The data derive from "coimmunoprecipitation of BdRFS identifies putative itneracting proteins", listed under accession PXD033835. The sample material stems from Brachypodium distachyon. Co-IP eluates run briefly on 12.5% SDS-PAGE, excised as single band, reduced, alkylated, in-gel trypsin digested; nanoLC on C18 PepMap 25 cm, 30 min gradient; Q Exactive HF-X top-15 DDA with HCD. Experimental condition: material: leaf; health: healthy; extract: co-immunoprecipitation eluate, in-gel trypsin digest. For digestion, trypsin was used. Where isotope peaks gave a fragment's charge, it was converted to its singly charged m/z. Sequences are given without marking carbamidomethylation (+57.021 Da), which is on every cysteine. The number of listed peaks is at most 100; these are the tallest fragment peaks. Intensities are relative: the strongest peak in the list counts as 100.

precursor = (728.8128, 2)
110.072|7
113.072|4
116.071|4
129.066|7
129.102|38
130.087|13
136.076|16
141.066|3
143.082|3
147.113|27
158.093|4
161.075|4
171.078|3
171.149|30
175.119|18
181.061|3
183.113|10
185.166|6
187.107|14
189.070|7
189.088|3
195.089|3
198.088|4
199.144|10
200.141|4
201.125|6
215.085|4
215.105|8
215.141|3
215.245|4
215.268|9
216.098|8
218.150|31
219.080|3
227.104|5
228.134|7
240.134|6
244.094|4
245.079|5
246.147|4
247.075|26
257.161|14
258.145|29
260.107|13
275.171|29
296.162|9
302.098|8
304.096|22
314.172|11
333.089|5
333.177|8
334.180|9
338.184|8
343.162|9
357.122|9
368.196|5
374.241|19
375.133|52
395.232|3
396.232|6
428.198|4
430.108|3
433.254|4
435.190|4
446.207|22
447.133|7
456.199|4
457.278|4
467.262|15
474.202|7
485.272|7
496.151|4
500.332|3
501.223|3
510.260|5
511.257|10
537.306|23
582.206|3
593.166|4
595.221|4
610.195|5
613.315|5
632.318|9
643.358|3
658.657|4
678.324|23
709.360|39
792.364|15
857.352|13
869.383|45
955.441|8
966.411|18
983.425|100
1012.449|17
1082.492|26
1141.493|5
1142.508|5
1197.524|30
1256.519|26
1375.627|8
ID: AGMDVNCGDYVQK 99%
Mods: only the fixed ones | Monoisotopic mass: 1455.6122 Da | Mass error: -0.8 ppm | Intensity explained: 56% | Bond coverage: 10 of 12 | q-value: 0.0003 | Source protein: Fibronectin type III-like domain-containing protein (LOC100826449, I1IF60) | Residues: 322-334 | Protein's organism: Brachypodium distachyon | Precursor neutral mass: 1455.611 Da
Peak annotations: y8 983.425, b4 375.133, y7 869.383, y6 709.360, y1-H2O 129.102, y10 1197.524, y2-NH3 258.145, y2 275.171, y1 147.113, y9 1082.492, int(MD) 247.075, y4 537.306, a5 446.207, int(GMD) 304.096, y3 374.241, immonium Y 136.076, int(DV-CO) 187.107, y2-H2O 257.161, b3 260.107, y1-NH3 130.087, b4-H2O 357.122, int(DV) 215.105, int(VQ) 228.134, b2 129.066, b5 474.202, int(GM) 189.070, int(CGD) 333.089, y7²⁺ 435.190, int(CGDY) 496.151, int(GM-CO) 161.075, int(VQ-CO) 200.141, int(MD-CO) 219.080